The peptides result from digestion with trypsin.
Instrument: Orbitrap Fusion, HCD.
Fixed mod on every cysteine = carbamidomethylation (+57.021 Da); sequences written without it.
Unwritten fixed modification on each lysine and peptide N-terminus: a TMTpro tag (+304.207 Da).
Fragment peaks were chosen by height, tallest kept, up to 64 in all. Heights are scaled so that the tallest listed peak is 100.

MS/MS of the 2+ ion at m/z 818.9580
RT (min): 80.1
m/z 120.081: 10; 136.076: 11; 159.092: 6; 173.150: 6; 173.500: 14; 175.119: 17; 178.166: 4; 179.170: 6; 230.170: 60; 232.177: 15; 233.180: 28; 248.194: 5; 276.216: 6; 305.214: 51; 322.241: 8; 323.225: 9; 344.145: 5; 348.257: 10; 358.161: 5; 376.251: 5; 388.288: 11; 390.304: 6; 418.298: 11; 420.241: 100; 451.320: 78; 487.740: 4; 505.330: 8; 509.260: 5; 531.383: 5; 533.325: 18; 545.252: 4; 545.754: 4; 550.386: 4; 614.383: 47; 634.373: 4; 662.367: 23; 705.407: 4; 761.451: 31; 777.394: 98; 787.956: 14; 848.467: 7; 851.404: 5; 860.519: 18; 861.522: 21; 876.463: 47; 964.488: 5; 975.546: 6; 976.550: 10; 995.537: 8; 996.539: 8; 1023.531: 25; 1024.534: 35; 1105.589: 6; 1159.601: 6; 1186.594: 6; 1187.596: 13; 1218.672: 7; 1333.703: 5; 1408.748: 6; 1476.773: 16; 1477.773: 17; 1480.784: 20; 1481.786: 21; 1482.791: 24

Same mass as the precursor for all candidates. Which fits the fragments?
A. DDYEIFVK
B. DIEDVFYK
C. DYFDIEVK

Choice B, DIEDVFYK. Number of matched b and y ions: 4 for A, 12 for B and 4 for C.

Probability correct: 0.99
Fragment assignments: b1 = 420.241, b4 = 777.394, y1 = 451.320, tag ion = 305.214, b5 = 876.463, y2 = 614.383, y3 = 761.451, b6 = 1023.531, b3 = 662.367, y4 = 860.519, b2 = 533.325, Y immonium = 136.076, F immonium = 120.081, a6 iso1 = 996.539, a6 = 995.537, a2 = 505.330, a5 = 848.467, y5 = 975.546, b7 = 1186.594, internal-IED = 358.161, internal-EDV = 344.145, a3 = 634.373